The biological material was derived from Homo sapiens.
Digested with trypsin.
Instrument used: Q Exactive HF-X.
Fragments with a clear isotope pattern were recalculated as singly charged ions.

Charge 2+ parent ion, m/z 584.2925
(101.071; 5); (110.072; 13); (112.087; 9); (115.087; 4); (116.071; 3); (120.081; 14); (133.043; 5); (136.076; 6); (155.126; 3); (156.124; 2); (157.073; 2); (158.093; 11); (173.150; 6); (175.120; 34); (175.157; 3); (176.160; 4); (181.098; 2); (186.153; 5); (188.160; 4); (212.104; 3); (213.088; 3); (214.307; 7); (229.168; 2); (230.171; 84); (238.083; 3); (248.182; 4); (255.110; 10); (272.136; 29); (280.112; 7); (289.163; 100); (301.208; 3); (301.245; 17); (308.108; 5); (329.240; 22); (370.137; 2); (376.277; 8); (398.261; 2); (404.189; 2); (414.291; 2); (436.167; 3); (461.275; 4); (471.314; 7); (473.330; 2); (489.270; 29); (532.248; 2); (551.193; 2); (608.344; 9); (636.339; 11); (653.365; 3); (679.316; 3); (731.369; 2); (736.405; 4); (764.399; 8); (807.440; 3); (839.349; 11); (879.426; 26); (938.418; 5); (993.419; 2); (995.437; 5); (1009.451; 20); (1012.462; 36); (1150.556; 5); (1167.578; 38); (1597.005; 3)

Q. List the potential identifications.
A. [+229.1629]-VC[+57.0215]FQDNR (0.99)

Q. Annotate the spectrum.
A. {"101.071": "Imm-Q", "112.087": "Imm-R-NH3", "120.081": "Imm-F", "133.043": "Imm-C(cam)", "158.093": "y_1-NH3", "175.120": "y_1", "230.171": "tag ion", "272.136": "y_2-NH3", "280.112": "internal C[+57.0215]F-CO", "289.163": "y_2", "301.245": "a_1", "308.108": "internal C[+57.0215]F", "329.240": "b_1", "404.189": "y_3", "436.167": "internal C[+57.0215]FQ", "461.275": "a_2", "489.270": "b_2", "532.248": "y_4", "551.193": "internal C[+57.0215]FQD", "608.344": "a_3", "636.339": "b_3", "679.316": "y_5", "736.405": "a_4", "764.399": "b_4", "839.349": "y_6", "879.426": "b_5", "1167.578": "precursor"}

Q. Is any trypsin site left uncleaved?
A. None present.

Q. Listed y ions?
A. y1, y2, y3, y4, y5 and y6.

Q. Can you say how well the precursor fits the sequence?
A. theoretical_mz=584.2925; error=-0.1 ppm.

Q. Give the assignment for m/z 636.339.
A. At m/z 636.339 the ion is b_3, which denotes the first 3 residues (VCF), charge 1+.